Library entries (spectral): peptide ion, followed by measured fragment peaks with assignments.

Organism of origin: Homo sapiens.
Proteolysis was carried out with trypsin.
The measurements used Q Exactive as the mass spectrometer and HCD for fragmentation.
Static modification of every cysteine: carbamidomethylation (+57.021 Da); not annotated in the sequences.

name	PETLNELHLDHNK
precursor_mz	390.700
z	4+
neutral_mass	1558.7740
[691.341:1]
[626.323:2] = y5
[609.237:1]
[608.310:1] = y5-H2O
[592.237:2]
[458.310:1]
[445.250:1]
[444.246:1]
[398.215:1] = y3
[366.176:1]
[357.067:9]
[355.069:8]
[345.225:1]
[333.112:4]
[328.150:5] = b3
[310.138:1] = b3-H2O
[300.062:1]
[287.609:1]
[287.006:4]
[261.156:3] = y2
[258.145:1]
[232.140:1]
[227.103:6] = b2
[223.063:1]
[201.123:1]
[199.107:3] = a2
[175.119:2]
[167.034:12]
[149.023:100]
[147.113:4] = y1
[143.117:4]
[136.075:2]
[130.086:4] = y1-NH3
[129.102:6] = y1-H2O
[127.050:2]
[120.081:6]
[110.071:7] = H immonium
$$$$
Reliability: near certain